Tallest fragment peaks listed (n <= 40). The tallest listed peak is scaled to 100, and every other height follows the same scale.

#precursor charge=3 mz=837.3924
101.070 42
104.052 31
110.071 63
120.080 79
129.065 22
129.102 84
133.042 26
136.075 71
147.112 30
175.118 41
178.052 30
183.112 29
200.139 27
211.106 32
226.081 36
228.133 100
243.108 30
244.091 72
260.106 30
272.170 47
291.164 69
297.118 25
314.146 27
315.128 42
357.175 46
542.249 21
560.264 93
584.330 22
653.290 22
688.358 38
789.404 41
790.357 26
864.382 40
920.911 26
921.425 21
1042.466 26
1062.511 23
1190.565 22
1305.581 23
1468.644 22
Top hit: INEANQLMQYDQC(cam)LTKGPDGSK, secure
Calculated monoisotopic mass: 2509.1577 Da | Bond coverage: 13 of 21 | Measured neutral mass: 2509.155 Da
Ion assignments: 147.112 [y1] | 291.164 [y3] | 560.264 [y6] | 688.358 [y7] | 789.404 [y8] | 1062.511 [y10] | 1190.565 [y11] | 1468.644 [y13] | 864.382 [y15^2+] | 920.911 [y16^2+] | 228.133 [b2] | 357.175 [b3] | 542.249 [b5] | 129.102 [y1-H2O] | 790.357 [y14-NH3^2+] | 211.106 [b2-NH3] | 653.290 [b6-NH3] | 200.139 [a2] | 226.081 [NE-H2O internal] | 243.108 [NQ internal] | 244.091 [NE internal] | 260.106 [MQ internal] | 297.118 [NEA-H2O internal] | 314.146 [ANQ internal] | 315.128 [NEA internal] | 101.070 [immonium Q] | 104.052 [immonium M] | 133.042 [immonium C(cam)] | 136.075 [immonium Y]

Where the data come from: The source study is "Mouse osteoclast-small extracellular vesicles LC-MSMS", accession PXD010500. The sample is from Mus musculus. The sample: strain: RAW264.7; material: small extracellular vesicles from maturing osteoclasts; treatment: RANKL 100 ng/mL and M-CSF 10 ng/mL; medium: alpha-MEM with 10% FBS; extract: 100,000 g pellet, tryptic digest. Peptides were produced with trypsin as the protease. These spectra were measured on Q Exactive.